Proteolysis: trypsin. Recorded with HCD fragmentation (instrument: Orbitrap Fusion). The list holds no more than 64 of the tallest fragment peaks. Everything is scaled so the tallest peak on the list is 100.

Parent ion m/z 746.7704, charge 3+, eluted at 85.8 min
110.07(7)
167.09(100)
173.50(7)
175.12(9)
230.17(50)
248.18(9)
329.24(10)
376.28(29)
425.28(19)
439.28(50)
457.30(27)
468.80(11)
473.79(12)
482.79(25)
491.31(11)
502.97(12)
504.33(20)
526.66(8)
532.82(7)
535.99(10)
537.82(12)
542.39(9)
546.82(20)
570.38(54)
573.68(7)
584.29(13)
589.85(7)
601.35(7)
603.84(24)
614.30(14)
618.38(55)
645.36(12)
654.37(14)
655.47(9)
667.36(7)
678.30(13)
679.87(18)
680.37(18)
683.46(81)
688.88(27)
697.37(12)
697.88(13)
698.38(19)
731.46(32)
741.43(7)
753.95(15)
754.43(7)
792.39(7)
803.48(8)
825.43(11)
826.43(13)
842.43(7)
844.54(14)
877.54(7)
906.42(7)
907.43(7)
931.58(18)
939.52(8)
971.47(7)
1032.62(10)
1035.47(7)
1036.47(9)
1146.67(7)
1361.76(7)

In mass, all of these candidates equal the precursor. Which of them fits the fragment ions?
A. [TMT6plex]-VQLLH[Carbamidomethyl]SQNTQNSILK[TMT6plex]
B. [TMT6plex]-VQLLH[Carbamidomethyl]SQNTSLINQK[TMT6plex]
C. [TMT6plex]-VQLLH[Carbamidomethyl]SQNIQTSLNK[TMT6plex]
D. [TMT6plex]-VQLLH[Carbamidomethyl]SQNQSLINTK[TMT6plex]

Answer: B

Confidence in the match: good, 90%
Ions assigned:
110.07 → immonium H
230.17 → whole tag
329.24 → b1
376.28 → y1
439.28 → b5++
457.30 → b2
473.79 → b6-H2O++
482.79 → b6++
504.33 → y2
537.82 → b7-H2O++
542.39 → a3
546.82 → b7++
570.38 → b3
601.35 → y3-NH3
603.84 → b8++
618.38 → y3
645.36 → b9-H2O++
654.37 → b9++
655.47 → a4
683.46 → b4
688.88 → b10-H2O++
697.88 → b10++
698.38 → b10++ isotope
731.46 → y4
754.43 → b11++
844.54 → y5
877.54 → b5
931.58 → y6
1032.62 → y7
1146.67 → y8
1361.76 → y10